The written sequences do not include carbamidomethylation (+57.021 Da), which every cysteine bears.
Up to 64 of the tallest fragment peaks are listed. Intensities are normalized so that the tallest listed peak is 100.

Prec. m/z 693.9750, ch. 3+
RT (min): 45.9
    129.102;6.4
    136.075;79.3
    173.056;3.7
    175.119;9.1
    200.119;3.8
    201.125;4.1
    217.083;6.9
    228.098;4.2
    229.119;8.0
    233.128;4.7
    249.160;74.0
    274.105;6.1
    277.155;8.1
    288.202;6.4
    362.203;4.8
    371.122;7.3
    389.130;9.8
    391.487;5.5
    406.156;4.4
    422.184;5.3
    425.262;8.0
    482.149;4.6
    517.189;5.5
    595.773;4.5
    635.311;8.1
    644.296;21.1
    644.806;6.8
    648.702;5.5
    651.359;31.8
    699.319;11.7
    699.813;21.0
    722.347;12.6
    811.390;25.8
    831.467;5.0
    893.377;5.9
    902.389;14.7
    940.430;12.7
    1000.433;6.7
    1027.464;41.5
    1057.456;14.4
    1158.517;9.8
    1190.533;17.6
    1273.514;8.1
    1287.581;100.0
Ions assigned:
136.075: immonium Y
173.056: internal DG
175.119: y1
201.125: internal ID-CO
217.083: internal TD
229.119: internal ID
249.160: a2
274.105: internal DGT
277.155: b2
288.202: y2
389.130: internal DGTD
425.262: y3
595.773: y9 2+
644.296: y10 2+
651.359: y5
699.319: y11-H2O 2+
699.813: y11-NH3 2+
811.390: y6
893.377: y15-H2O 2+
902.389: y15 2+
940.430: y7
1027.464: y8
1190.533: y9
1287.581: y10
Assignment: YIDGTDQPYSECPEHLR (99%)
Formula: C89H130N24O32S; Calculated mass: 2078.9004 Da; Explained intensity: 80%; Protein match: Rhoptry neck protein RON8 (RON8, S8F1T4); Taxon: Toxoplasma gondii

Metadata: Species of origin: Toxoplasma gondii ME49. Recorded for this sample: strain: ME49; extract: in-gel tryptic digest. Proteins were cut into peptides with trypsin. The spectra were recorded on Orbitrap Eclipse.